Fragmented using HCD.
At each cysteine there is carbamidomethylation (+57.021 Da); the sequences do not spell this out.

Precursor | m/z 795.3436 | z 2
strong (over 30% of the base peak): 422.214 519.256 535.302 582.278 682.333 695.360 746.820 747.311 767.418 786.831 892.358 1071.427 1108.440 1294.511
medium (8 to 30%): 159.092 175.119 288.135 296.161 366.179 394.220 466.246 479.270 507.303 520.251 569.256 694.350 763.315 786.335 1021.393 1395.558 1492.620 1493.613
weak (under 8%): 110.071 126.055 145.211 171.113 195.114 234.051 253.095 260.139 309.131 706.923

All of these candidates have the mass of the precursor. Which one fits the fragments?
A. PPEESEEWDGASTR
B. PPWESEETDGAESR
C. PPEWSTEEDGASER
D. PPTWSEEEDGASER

Answer: D, PPTWSEEEDGASER.

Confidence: near certain, 99%
Identified fragments: 175.119 is y1, 519.256 is y5, 763.315 is y7, 892.358 is y8, 1021.393 is y9, 1108.440 is y10, 1294.511 is y11, 1395.558 is y12, 1492.620 is y13, 746.820 is y13 2+, 195.114 is b2, 296.161 is b3, 1071.427 is b9, 786.335 is parent-H2O 2+, 786.831 is parent-NH3 2+, 260.139 is internal TW-CO, 288.135 is internal TW, 159.092 is imm(W)